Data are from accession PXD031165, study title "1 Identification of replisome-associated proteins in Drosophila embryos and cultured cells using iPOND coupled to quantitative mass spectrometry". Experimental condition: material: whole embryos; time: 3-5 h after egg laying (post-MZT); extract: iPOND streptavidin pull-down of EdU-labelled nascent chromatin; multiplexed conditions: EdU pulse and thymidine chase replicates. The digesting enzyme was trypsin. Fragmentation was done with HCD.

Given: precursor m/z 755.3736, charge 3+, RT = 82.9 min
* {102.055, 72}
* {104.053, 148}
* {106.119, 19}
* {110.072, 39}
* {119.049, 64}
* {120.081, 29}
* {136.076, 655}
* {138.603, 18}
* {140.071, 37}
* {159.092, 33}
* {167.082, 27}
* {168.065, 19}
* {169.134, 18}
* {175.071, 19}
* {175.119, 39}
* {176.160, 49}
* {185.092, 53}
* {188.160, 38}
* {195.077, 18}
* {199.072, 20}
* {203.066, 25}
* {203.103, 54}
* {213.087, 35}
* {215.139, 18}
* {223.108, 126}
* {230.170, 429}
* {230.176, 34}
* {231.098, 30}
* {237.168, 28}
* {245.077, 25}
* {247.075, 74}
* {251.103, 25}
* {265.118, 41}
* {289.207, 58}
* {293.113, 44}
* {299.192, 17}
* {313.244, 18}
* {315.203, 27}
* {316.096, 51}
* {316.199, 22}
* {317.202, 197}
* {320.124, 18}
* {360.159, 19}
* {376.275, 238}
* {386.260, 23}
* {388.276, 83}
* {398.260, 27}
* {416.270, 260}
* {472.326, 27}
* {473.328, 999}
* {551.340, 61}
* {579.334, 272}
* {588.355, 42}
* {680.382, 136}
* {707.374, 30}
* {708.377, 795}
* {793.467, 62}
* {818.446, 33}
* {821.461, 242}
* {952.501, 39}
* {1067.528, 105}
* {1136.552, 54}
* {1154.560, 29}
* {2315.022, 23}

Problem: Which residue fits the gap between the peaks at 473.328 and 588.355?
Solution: The spacing of 115.027 matches aspartate (D), whose residue mass is 115.027.

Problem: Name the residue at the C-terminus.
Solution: It is lysine (K).

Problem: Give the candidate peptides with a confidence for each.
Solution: {"[+229.1629]-SVYEIMDSYETEDPK[+229.1629]": "99%"}

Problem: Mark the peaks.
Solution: y1 at 376.275, y2 at 473.328, y2^2 at 237.168, y3 at 588.355, y5 at 818.446, b1 at 317.202, b2 at 416.270, b3 at 579.334, b4 at 708.377, b5 at 821.461, b6 at 952.501, b7 at 1067.528, b8 at 1154.560, b2-H2O at 398.260, b8-H2O at 1136.552, a1 at 289.207, a2 at 388.276, a3 at 551.340, a4 at 680.382, a5 at 793.467, int DS-CO at 175.071, int DP-CO at 185.092, int DS at 203.066, int ET-CO at 203.103, int DP at 213.087, int SY-CO at 223.108, int ET at 231.098, int ED at 245.077, int MD at 247.075, int SY at 251.103, int YE-CO at 265.118, int YE at 293.113, int IMD at 360.159, imm E at 102.055, imm M at 104.053, imm Y at 136.076, tag ion at 230.170

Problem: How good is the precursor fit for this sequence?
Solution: m/z (calc) = 755.3730; error = +0.8 ppm.

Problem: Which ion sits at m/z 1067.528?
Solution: It is b7 at m/z 1067.528: the first 7 residues (SVYEIMD), charge 1+.

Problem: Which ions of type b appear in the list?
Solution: b1, b2, b3, b4, b5, b6, b7 and b8.